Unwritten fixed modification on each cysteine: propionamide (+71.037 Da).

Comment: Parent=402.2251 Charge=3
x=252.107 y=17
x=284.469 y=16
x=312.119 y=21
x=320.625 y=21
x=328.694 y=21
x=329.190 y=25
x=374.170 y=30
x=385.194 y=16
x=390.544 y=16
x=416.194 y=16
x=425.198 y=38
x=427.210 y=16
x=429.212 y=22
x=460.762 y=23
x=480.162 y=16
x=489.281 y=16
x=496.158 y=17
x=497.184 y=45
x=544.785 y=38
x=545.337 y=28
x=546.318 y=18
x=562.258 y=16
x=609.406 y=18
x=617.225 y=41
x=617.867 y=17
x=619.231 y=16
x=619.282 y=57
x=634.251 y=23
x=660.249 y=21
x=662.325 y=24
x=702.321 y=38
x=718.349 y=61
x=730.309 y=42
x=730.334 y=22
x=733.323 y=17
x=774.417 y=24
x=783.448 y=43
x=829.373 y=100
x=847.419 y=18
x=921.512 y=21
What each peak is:
| m/z | ion |
|---|---|
| 425.20 | CHL internal |
| 460.76 | y7^2 |
| 489.28 | y8^2 |
| 544.79 | y9-NH3^2 |
| 562.26 | HCHL internal |
| 609.41 | y5 |
| 733.32 | b6 |
| 783.45 | y6 |
| 829.37 | b7-NH3 |
Candidates, best first:
#1 VQGHCHLVLK | very strong, 99%
Modifications: only the fixed ones
Molecular formula: C53H89N17O13S
Monoisotopic mass: 1203.6546 Da
Error: -1.0 ppm
Matched intensity: 28%
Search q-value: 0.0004
Protein: BAI1-associated protein 3 (BAIAP3, O94812)
Location: 376-385
Organism: Homo sapiens
Neutral mass: 1203.653 Da
Stretches of unproven order: V1-Q2, L7-K10

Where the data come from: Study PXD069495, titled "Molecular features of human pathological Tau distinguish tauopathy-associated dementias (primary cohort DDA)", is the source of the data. Material from Homo sapiens was analysed. The sample: material: cerebral cortex; clinical group: chronic traumatic encephalopathy; extract: sarkosyl-insoluble fraction. Proteins were cut into peptides with trypsin. These spectra were measured on timsTOF Pro.